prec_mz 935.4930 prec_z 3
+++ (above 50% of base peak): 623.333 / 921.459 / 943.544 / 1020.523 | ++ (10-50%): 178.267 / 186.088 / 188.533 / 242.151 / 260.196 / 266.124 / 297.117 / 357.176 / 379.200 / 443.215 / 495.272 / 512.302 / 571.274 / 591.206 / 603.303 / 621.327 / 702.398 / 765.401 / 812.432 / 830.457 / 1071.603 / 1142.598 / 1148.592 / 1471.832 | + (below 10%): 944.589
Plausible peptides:
#1 IMIHQPSGGVQGQATDIQIQAEEIIK	90%
Formula: C121H202N34O40S
Theoretical neutral mass: 2803.4538 Da
Precursor mass error: +1.2 ppm
Matched intensity: 69%
Bonds covered: 11 of 25
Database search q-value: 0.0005
Precursor neutral mass: 2803.457 Da
Ions assigned: 186.088 [internal-QG], 242.151 [internal-IQ], 260.196 [y2], 266.124 [internal-HQ], 357.176 [internal-DIQ], 443.215 [internal-AEEI], 495.272 [b4], 603.303 [b12++], 623.333 [b5], 702.398 [y6], 830.457 [y7], 921.459 [b9], 943.544 [y8], 1020.523 [b10], 1071.603 [y9], 1148.592 [b11]

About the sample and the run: The sample: organism: Lepyronia quadrangularis; material: spermatostyles (pooled from several males); extract: SDS-PAGE gel slice, in-gel tryptic digest; fraction: gel slice 4. Proteolysis: trypsin. The spectra were recorded on Orbitrap Fusion Lumos.